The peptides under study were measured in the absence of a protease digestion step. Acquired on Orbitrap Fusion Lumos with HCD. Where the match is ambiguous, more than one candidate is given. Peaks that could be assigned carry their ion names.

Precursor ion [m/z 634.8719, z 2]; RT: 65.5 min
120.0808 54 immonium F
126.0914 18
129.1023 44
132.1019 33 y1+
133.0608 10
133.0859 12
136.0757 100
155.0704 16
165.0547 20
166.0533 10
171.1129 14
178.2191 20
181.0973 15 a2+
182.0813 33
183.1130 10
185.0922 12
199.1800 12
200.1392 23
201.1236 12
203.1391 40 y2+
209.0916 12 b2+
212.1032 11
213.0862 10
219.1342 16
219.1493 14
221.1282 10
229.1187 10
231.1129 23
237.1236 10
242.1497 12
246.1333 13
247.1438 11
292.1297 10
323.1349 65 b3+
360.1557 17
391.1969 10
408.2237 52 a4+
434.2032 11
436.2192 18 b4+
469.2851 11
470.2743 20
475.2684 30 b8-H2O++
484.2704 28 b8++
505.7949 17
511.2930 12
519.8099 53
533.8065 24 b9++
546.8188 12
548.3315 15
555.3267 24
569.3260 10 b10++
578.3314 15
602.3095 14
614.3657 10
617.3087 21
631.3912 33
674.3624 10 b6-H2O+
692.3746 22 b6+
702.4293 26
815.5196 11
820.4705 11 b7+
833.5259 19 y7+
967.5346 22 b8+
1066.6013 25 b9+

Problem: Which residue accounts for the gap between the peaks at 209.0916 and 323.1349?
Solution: A residue mass of 114.0429, that of asparagine (N), matches the observed gap of 114.0433.

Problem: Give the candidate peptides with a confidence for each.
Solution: [Gln->pyro-Glu]-QPNIKQKFVAL (prob. 0.99)

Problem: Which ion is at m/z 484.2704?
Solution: The ion b8++ accounts for m/z 484.2704: the first 8 residues (QPNIKQKF), charge 2+.

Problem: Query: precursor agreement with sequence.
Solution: By calculation the m/z is 634.8717, which means an error of +0.3 ppm.